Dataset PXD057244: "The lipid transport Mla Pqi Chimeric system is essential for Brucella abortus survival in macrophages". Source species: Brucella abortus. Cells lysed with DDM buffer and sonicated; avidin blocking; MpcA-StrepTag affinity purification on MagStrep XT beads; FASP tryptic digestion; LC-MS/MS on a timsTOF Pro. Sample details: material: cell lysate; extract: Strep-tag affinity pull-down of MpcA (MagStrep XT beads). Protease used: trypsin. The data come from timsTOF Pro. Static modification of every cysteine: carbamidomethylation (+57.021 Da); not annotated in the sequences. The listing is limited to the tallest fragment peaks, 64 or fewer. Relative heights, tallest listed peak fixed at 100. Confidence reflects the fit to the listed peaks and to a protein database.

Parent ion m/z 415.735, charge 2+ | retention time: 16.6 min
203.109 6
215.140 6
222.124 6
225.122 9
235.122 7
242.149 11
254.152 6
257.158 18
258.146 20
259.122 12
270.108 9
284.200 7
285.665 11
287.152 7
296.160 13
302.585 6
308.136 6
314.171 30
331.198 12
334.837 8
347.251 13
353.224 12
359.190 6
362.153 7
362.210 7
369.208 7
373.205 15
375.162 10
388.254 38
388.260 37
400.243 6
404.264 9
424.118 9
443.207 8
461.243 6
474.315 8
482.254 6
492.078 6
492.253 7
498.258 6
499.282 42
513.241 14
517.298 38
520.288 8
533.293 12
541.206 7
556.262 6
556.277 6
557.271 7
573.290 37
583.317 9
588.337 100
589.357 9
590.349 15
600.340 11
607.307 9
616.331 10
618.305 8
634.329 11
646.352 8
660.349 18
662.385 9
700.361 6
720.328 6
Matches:
#1 ELAELQK (prob. 70%)
Annotated peaks:
- 215.140: a2
- 225.122: b2-H2O
- 257.158: y2-H2O
- 258.146: y2-NH3
- 285.665: y5-H2O++
- 296.160: b3-H2O
- 314.171: b3
- 388.254: y3
- 443.207: b4
- 499.282: y4-H2O
- 517.298: y4
- 588.337: y5